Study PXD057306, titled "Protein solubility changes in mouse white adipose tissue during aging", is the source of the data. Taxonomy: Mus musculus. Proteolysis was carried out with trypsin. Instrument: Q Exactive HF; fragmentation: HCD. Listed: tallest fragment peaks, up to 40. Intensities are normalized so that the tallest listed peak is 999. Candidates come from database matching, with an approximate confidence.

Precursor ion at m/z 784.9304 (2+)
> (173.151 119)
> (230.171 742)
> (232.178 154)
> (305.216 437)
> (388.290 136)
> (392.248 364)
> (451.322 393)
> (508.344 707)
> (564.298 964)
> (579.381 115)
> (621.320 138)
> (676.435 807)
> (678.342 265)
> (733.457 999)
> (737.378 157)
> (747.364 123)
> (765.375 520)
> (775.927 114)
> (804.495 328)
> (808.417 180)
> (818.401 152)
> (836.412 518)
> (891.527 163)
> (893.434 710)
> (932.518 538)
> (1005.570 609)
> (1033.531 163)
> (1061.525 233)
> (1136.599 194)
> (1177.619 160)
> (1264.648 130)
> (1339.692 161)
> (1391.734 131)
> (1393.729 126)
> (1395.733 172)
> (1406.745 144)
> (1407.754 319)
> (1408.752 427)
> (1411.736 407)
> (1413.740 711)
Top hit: (+304.21)-SGDGGSAGPAGK(+304.21) (confidence 0.90)
PTMs: a TMTpro tag on the N-terminus and a TMTpro tag on K12; Calculated mass: 1567.8451 Da; Explained intensity: 67%; Cleavages seen: 10 of 11; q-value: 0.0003; Protein: Protein CDV3 (Cdv3, Q4VAA2); Precursor neutral mass: 1567.846 Da; Stretches of unproven order: G2-D3
Assignments:
* 733.46 = y5+
* 564.30 = b3+
* 676.44 = y4+
* 893.43 = b8+
* 508.34 = y2+
* 1005.57 = y9+
* 765.38 = b6+
* 836.41 = b7+
* 305.22 = intact tag
* 451.32 = y1+
* 392.25 = b1+
* 804.50 = y6+
* 678.34 = b5+
* 1061.53 = b10+
* 808.42 = a7+
* 891.53 = y7+
* 1033.53 = a10+
* 1177.62 = y11+
* 737.38 = a6+
* 818.40 = b7-H2O+
* 621.32 = b4+
* 747.36 = b6-H2O+
* 579.38 = y3+
* 775.93 = prec-H2O++